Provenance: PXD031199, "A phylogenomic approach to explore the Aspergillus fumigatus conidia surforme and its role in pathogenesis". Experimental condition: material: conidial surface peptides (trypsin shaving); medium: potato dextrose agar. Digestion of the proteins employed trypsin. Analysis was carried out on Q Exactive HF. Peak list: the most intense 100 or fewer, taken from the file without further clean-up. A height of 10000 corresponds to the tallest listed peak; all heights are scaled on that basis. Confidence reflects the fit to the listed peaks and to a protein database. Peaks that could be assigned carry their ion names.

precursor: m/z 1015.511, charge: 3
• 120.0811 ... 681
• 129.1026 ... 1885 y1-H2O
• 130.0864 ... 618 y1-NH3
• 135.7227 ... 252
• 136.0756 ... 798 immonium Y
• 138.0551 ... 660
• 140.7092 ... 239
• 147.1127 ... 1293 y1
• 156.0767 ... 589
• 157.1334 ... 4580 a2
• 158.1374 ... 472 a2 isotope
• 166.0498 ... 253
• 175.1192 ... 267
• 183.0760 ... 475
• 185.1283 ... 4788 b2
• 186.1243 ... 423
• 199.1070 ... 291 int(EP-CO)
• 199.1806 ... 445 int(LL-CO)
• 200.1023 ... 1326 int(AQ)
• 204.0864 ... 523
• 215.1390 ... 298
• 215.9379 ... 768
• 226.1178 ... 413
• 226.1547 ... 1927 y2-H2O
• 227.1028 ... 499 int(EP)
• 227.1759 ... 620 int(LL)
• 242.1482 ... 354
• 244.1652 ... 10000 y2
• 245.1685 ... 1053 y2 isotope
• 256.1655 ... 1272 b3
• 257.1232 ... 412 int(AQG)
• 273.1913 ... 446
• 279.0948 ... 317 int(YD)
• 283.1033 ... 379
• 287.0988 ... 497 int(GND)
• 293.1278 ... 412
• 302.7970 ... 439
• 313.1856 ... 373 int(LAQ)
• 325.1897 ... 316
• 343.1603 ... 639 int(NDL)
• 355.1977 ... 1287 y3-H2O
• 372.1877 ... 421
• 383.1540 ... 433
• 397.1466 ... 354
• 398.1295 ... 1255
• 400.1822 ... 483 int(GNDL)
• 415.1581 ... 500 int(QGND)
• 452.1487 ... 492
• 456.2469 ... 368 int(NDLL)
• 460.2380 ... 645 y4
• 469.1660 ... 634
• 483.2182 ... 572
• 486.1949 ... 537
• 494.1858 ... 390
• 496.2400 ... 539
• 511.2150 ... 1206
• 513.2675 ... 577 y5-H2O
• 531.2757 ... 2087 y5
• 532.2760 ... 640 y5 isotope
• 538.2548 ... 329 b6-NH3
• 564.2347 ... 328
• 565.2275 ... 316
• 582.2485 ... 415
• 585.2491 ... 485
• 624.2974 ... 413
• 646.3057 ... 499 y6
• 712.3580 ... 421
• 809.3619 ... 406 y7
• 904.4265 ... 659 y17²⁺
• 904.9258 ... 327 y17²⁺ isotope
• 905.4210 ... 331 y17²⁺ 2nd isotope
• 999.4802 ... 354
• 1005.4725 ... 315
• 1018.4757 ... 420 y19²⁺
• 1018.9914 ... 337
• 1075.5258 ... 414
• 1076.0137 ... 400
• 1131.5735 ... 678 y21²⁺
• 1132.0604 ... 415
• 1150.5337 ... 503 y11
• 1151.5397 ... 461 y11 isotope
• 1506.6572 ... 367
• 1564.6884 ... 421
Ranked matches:
1. ALAQGNDLLIIDTGDRVEGNGLYDASEPK, fairly high
Monoisotopic mass: 3043.5098 Da | Matched intensity: 69% | Protein match: Ser/Thr protein phosphatase family (AFUA_3G04160, Q4WEY2) | Order taken from the database: A1-L2, Q4-L8, I11-D12, T13-E18, G19-L22, S26-E27